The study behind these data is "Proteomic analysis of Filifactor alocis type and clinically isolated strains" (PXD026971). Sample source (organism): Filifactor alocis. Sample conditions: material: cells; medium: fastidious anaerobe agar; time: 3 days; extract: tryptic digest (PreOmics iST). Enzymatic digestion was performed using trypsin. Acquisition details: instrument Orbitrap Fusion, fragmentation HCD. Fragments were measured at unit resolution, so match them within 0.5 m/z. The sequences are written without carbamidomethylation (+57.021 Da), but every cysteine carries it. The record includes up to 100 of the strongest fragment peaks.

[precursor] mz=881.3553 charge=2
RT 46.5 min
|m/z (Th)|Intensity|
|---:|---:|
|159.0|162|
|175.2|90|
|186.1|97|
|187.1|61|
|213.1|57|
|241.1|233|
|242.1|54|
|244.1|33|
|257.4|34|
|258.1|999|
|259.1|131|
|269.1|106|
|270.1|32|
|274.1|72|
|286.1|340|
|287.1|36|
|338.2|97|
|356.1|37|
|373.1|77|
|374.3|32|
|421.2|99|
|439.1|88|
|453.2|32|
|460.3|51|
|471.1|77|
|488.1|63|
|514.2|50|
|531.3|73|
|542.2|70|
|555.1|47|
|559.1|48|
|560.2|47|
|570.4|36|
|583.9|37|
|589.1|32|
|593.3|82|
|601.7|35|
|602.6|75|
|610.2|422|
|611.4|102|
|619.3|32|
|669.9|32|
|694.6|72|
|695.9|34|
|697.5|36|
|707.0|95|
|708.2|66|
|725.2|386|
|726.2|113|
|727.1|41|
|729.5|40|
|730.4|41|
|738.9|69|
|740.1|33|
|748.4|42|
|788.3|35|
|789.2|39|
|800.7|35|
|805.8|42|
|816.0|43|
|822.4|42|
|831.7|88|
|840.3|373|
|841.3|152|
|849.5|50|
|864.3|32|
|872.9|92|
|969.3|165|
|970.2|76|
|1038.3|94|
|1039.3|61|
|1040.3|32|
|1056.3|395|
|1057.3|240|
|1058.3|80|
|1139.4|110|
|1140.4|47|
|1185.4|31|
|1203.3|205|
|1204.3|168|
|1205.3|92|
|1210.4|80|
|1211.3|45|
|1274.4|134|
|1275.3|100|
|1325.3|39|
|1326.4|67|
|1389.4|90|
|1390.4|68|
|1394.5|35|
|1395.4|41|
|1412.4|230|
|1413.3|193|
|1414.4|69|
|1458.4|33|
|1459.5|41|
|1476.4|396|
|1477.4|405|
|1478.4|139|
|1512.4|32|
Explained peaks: 175.2 y1, 258.1 a2, 286.1 b2, 338.2 y2, 373.1 b3, 421.2 y3-H2O, 439.1 y3, 488.1 b4, 559.1 b5, 593.3 y10-H2O 2+ or y5-NH3, 610.2 y5, 611.4 y5 13C, 725.2 y6, 726.2 y6 13C, 738.9 y13 2+, 788.3 y14 2+, 840.3 y7, 841.3 y7 13C, 969.3 y8, 970.2 y8 13C, 1038.3 y9-H2O, 1056.3 y9, 1057.3 y9 13C, 1185.4 y10-H2O, 1203.3 y10, 1204.3 y10 13C, 1274.4 y11, 1275.3 y11 13C, 1389.4 y12, 1390.4 y12 13C, 1458.4 y13-H2O, 1459.5 y13-NH3, 1476.4 y13, 1477.4 y13 13C
Candidates:
1. WVSDAM(ox)SEDDGNTYR, probability 99%
Theoretical neutral mass: 1760.6948 Da | Precursor mass error: +0.7 ppm | Backbone bonds with an ion: 13 of 14 | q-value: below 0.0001 | Protein: Copper amine oxidase-like N-terminal domain-containing protein (HMPREF0389_01643, D6GU53) | Residues: 446-460 | Species: Filifactor alocis | Order taken from the database: G11-N12